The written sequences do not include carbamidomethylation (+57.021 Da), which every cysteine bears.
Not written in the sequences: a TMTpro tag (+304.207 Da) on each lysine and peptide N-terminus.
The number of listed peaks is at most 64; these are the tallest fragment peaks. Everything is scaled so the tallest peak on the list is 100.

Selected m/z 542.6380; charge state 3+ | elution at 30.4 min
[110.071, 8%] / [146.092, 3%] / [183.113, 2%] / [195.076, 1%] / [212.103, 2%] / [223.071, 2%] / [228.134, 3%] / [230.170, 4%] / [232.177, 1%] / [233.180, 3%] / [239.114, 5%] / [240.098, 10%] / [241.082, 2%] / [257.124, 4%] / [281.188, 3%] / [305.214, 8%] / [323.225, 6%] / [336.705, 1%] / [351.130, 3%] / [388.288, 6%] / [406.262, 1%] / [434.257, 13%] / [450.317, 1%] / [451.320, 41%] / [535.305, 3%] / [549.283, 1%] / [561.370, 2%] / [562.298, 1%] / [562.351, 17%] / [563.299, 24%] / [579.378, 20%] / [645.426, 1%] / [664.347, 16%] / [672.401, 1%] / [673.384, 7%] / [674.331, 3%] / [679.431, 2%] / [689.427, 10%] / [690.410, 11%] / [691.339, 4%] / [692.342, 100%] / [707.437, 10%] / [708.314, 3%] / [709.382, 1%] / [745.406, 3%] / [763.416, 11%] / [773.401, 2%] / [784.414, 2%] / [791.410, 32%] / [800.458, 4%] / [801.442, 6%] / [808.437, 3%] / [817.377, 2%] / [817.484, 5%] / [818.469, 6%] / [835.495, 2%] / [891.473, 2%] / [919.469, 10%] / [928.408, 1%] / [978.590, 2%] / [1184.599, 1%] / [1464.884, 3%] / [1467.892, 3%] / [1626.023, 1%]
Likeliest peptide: EEEVQQQK - confident
Formula: C57[13C]14H118N14[15N]4O24
Theoretical neutral mass: 1624.8917 Da
Intensity explained: 75%
Cleavages seen: 7 of 7
Measured neutral mass: 1624.892 Da
Order taken from the database: none
Annotation: 228.134 = internal VQ, 257.124 = internal QQ, 305.214 = whole tag, 406.262 = a1, 434.257 = b1, 451.320 = y1, 535.305 = a2, 561.370 = y2-H2O, 562.351 = y2-NH3, 563.299 = b2, 579.378 = y2, 664.347 = a3, 674.331 = b3-H2O, 689.427 = y3-H2O, 690.410 = y3-NH3, 692.342 = b3, 707.437 = y3, 763.416 = a4, 773.401 = b4-H2O, 791.410 = b4, 817.484 = y4-H2O, 818.469 = y4-NH3, 835.495 = y4, 891.473 = a5, 919.469 = b5

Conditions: Organism of origin: Rattus norvegicus. Sample details: material: hippocampus; time: aged (70 weeks old at start); tmt mix: ethanol gavage and water gavage rats; fraction: 10. Proteolysis was carried out with trypsin. Which instrument? Q Exactive HF.